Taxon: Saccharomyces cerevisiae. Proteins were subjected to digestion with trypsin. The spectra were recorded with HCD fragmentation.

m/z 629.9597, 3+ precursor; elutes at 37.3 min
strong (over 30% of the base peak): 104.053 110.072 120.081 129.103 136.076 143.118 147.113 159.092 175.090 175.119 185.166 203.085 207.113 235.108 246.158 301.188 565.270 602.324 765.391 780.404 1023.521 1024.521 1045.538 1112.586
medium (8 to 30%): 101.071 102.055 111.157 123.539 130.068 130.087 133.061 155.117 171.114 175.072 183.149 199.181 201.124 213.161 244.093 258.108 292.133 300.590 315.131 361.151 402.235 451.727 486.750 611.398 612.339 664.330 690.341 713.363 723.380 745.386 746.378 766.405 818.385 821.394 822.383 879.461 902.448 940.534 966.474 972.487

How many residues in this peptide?
Its length is 17 residues.

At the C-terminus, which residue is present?
Arginine, symbol R.

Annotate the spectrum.
y1: 175.119
y2: 246.158
y5: 565.270
y7: 765.391
y8: 902.448
y8++: 451.727
y10: 1112.586
b2: 203.085
a2: 175.090
internal ADQ: 315.131
Q immonium: 101.071
E immonium: 102.055
M immonium: 104.053
H immonium: 110.072
F immonium: 120.081

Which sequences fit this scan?
- MADQENSPLHTVGFDAR [very strong]